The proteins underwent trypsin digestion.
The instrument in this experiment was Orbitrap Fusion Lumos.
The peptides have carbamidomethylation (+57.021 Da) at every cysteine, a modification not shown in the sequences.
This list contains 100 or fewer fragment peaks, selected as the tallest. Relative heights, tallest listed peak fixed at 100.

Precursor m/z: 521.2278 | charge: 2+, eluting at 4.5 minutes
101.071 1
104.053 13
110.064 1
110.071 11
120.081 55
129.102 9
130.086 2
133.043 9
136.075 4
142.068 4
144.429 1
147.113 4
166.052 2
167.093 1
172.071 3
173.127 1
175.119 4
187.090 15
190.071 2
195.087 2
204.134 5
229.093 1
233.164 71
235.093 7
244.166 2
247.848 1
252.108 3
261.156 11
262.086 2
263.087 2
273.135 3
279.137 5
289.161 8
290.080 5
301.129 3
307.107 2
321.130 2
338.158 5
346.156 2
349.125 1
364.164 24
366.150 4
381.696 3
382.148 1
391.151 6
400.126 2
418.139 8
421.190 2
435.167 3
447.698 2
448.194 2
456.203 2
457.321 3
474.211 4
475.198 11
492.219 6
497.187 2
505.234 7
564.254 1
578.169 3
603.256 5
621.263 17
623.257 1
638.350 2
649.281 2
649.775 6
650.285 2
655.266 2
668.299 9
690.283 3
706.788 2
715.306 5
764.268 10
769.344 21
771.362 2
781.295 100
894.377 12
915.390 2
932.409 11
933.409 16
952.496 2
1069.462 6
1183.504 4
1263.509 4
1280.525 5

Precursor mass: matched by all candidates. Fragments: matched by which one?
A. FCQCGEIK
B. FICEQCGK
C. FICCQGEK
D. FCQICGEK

Answer: B

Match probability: 99%
Fragment matches: 147.113 y1, 204.134 y2, 364.164 y3, 492.219 y4, 621.263 y5, 781.295 y6, 391.151 y6²⁺, 894.377 y7, 447.698 y7²⁺, 261.156 b2, 421.190 b3, 129.102 y1-H2O, 130.086 y1-NH3, 346.156 y3-H2O, 474.211 y4-H2O, 475.198 y4-NH3, 603.256 y5-H2O, 764.268 y6-NH3, 382.148 y6-H2O²⁺, 233.164 a2, 262.086 CE-CO internal, 290.080 CE internal, 400.126 CEQ-H2O internal, 418.139 CEQ internal, 578.169 CEQC internal, 101.071 immonium Q, 120.081 immonium F, 133.043 immonium C(cam)